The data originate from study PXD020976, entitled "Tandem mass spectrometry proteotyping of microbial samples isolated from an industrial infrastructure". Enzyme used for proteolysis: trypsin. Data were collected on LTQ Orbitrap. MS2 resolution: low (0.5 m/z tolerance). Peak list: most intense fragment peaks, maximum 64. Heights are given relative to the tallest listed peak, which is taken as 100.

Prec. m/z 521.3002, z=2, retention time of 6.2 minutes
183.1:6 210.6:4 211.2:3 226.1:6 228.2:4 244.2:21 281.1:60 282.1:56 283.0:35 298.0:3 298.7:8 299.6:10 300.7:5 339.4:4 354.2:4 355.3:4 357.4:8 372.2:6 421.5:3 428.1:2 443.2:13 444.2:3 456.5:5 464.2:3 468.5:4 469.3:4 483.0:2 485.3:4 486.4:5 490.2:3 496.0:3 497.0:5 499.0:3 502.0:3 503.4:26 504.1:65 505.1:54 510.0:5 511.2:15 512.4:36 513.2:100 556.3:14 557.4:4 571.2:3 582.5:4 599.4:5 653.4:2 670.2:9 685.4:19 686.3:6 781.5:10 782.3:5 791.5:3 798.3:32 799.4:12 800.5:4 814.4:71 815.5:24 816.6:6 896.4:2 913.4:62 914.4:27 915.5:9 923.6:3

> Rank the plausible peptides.
KVEEIAQPK
Probability: 0.99
Not ruled out: none close

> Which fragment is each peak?
211.2 b2-NH3, 226.1 y2-H2O, 228.2 b2, 244.2 y2, 354.2 y3-H2O, 357.4 b3, 372.2 y3, 443.2 y4, 444.2 y4 isotope, 512.4 precursor-H2O²⁺, 513.2 precursor-NH3²⁺, 556.3 y5, 557.4 y5 isotope, 599.4 b5, 653.4 b6-NH3, 670.2 b6, 685.4 y6, 686.3 y6 isotope, 798.3 b7, 799.4 b7 isotope, 814.4 y7, 815.5 y7 isotope, 896.4 y8-NH3, 913.4 y8, 914.4 y8 isotope

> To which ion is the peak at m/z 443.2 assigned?
The annotation at m/z 443.2 is y4, which stands for the last 4 residues (AQPK), charge 1+.

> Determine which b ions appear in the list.
b2, b3, b5, b6 and b7.

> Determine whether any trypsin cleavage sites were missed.
After K1; 1 in total.

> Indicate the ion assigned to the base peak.
m/z 513.2 corresponds to precursor-NH3²⁺, i.e. the whole peptide after loss of ammonia.